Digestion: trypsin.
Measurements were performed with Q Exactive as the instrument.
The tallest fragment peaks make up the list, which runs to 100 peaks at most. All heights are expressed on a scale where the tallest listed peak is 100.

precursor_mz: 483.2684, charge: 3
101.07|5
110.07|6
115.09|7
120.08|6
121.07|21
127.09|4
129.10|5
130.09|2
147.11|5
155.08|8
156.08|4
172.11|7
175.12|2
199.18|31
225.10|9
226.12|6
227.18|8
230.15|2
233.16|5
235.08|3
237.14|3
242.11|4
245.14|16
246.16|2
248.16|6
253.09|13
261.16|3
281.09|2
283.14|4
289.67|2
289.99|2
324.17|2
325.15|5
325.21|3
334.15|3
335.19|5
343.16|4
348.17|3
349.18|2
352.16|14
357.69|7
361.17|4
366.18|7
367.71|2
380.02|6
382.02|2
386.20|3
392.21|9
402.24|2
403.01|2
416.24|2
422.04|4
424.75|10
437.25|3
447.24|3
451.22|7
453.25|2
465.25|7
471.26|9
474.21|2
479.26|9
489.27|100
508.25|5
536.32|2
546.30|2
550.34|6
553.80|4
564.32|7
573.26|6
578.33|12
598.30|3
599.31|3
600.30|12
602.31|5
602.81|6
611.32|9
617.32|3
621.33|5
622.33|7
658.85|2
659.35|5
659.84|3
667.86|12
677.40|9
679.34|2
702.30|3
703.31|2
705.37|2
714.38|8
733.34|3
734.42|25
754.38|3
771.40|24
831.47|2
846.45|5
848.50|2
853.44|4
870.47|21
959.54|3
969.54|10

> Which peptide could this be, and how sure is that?
LLN[Deamidated]HVVGPQPGSTK
Est. probability: 0.99
Runners-up: n/a

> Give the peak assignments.
101.07,Q immonium
110.07,H immonium
127.09,internal-GP-CO
129.10,y1-H2O+
130.09,y1-NH3+
147.11,y1+
155.08,internal-GP
199.18,a2+
225.10,internal-N[Deamidated]H-CO
226.12,internal-PQ
227.18,b2+
230.15,y2-H2O+
237.14,internal-HV
242.11,internal-PGS
245.14,y5++
248.16,y2+
253.09,internal-N[Deamidated]H
283.14,internal-GPQ
289.67,b5++
335.19,y3+
343.16,internal-PGST
349.18,y7-NH3++
352.16,internal-N[Deamidated]HV
357.69,y7++
366.18,internal-LN[Deamidated]H
367.71,b7++
386.20,y8++
392.21,y4+
416.24,b8++
465.25,internal-LN[Deamidated]HV
471.26,y5-H2O+
479.26,b4+
489.27,y5+
550.34,a5+
553.80,y11++
578.33,b5+
599.31,y6-H2O+
600.30,y6-NH3+
602.31,y12-H2O++
602.81,y12-NH3++
611.32,y12++
617.32,y6+
658.85,y13-H2O++
659.35,y13-NH3++
667.86,y13++
677.40,b6+
714.38,y7+
734.42,b7+
754.38,y8-NH3+
771.40,y8+
831.47,b8+
853.44,y9-NH3+
870.47,y9+
959.54,b9+
969.54,y10+

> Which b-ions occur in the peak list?
b2, b4, b5, b6, b7, b8 and b9.

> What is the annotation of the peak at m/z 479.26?
m/z 479.26, ion b4+, the first 4 residues (LLNH), charge 1+.